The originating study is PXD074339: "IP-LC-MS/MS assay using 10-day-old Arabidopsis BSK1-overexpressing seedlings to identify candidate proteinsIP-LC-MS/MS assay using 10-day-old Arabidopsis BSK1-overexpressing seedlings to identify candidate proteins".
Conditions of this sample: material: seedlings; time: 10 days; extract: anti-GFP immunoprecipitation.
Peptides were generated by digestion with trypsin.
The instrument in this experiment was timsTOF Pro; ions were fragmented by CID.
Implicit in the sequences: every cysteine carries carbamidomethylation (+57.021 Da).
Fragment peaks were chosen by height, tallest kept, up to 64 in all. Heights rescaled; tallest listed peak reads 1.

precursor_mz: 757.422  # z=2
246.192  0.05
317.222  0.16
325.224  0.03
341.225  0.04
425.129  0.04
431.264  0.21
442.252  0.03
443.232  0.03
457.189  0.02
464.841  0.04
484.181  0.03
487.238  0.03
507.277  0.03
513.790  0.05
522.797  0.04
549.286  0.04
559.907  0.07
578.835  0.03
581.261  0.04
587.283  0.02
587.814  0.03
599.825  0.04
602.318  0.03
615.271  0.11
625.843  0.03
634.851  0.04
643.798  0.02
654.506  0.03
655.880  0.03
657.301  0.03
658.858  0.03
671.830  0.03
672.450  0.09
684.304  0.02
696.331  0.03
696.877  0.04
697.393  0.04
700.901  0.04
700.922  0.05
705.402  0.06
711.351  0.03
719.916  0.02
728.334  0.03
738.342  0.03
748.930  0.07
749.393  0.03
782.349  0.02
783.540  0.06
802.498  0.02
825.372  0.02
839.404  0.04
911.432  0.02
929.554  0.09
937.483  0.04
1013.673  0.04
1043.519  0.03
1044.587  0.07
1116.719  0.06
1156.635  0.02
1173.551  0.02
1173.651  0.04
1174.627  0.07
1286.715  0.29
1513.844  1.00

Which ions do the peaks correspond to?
[(317.22, "y3"), (341.23, "b3"), (431.26, "y4"), (513.79, "y9-H2O²⁺"), (522.80, "y9²⁺"), (634.85, "y11-H2O²⁺"), (672.45, "y6"), (696.33, "b6-NH3"), (825.37, "b7-NH3"), (929.55, "y8"), (937.48, "b8-H2O"), (1044.59, "y9"), (1286.72, "y11"), (1513.84, "p")]

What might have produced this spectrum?
NILEDQELKNAVK (probable, 90%)

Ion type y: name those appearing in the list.
y3, y4, y6, y8, y9 and y11.

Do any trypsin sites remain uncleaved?
The number of missed sites is 1: after K9.

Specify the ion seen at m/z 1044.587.
m/z 1044.587 is y9: the last 9 residues (DQELKNAVK), charge 1+.

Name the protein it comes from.
Monothiol glutaredoxin-S15, mitochondrial (GRXS15, Q8LBK6), residues 112 to 124; the same sequence is also encoded elsewhere (other genes: 1).